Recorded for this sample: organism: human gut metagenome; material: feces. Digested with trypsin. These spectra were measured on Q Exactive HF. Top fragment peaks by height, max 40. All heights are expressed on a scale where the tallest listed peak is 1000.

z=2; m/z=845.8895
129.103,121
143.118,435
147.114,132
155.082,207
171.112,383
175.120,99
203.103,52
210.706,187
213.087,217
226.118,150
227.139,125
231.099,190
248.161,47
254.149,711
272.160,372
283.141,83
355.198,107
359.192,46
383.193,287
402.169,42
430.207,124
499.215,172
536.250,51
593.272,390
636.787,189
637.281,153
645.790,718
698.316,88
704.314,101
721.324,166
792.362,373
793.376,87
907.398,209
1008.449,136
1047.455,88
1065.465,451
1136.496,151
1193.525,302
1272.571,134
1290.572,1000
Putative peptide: GLTEPGAGTDAQGC[Carbamidomethyl]QTK (confidence 0.99)
Precursor mass error: +1.0 ppm; Backbone bonds with an ion: 14 of 16; Neutral mass: 1689.764 Da; Stretches of unproven order: G1-L2, C14-Q15
Fragment matches: 129.103 is y1-H2O, 143.118 is a2, 147.114 is y1, 155.082 is internal-PG, 171.112 is b2, 203.103 is internal-TE-CO, 213.087 is internal-TE-H2O, 226.118 is internal-PGA, 231.099 is internal-TE, 248.161 is y2, 254.149 is b3-H2O, 272.160 is b3, 283.141 is internal-PGAG, 359.192 is y3-NH3, 383.193 is b4-H2O, 499.215 is internal-PGAGTD, 536.250 is y4, 593.272 is y5, 636.787 is y13-H2O^2, 637.281 is y13-NH3^2, 645.790 is y13^2, 704.314 is y6-NH3, 721.324 is y6, 792.362 is y7, 907.398 is y8, 1008.449 is y9, 1047.455 is y10-H2O, 1065.465 is y10, 1136.496 is y11, 1193.525 is y12, 1272.571 is y13-H2O, 1290.572 is y13